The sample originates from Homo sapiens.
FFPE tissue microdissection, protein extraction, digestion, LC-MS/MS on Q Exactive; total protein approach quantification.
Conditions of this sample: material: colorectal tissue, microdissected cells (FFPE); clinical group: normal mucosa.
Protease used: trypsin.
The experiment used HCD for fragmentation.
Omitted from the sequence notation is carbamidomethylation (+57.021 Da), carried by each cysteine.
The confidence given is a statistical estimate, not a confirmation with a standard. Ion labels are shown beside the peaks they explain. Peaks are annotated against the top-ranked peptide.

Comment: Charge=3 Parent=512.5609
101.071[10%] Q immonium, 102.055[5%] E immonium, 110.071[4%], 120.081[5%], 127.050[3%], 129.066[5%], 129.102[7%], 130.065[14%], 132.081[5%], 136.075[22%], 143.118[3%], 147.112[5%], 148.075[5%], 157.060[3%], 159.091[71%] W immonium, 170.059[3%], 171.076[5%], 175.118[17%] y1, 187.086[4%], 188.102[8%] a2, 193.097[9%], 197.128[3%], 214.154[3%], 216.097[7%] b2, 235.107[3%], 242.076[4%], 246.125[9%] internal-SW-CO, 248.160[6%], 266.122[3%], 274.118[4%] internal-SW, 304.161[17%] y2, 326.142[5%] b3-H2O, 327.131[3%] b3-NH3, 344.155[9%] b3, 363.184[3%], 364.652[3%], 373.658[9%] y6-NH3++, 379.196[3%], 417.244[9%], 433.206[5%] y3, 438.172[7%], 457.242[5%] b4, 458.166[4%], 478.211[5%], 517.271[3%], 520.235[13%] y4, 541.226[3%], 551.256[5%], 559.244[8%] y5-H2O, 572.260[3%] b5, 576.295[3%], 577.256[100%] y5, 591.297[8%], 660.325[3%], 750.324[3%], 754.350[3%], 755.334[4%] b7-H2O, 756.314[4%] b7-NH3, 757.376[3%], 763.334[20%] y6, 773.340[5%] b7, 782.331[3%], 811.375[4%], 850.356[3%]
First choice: NTQIDNSWGSEER (99%)
Elemental formula: C62H94N20O26 | Intensity explained: 63% | From protein: Galectin-9 (LGALS9, O00182) | Position in protein: 280-292 | Stretches of unproven order: N1-T2, N6-S7